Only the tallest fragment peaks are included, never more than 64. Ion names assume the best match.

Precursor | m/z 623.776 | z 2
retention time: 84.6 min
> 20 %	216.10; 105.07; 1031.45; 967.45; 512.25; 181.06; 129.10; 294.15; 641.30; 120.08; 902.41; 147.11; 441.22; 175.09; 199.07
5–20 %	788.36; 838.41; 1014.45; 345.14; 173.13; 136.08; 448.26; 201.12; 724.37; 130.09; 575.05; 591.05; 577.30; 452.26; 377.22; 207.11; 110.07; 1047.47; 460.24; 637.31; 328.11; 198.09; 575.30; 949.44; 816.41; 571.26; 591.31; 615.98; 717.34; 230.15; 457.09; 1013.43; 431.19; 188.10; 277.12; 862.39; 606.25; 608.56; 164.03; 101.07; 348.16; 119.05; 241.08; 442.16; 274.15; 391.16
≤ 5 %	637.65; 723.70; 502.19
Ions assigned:
- 101.07: immonium Q
- 120.08: immonium F
- 129.10: y1-18
- 130.09: y1-17
- 147.11: y1
- 188.10: a2
- 198.09: b2-18
- 199.07: b2-17
- 216.10: b2
- 230.15: y2-64
- 277.12: internal-FE
- 294.15: y2
- 328.11: b3-17
- 345.14: b3
- 348.16: internal-FEA
- 377.22: y3-64
- 391.16: internal-ENF
- 441.22: y3
- 442.16: b4-17
- 448.26: y4-64
- 512.25: y4
- 577.30: y5-64
- 606.25: b5
- 641.30: y5
- 724.37: y6-64
- 788.36: y6
- 838.41: y7-64
- 902.41: y7
- 967.45: y8-64
- 1031.45: y8
Interpretation: SQENFEAFM[Oxidation]K [high, 99%]
Formula: C54H79N13O19S | Matched intensity: 60% | Cleavages seen: 8 of 9 | From protein: Fatty acid-binding protein, liver (FABP1, P07148) | Neutral mass: 1245.537 Da

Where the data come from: Sampled organism(s): Homo sapiens. For these spectra the fragmentation method was HCD.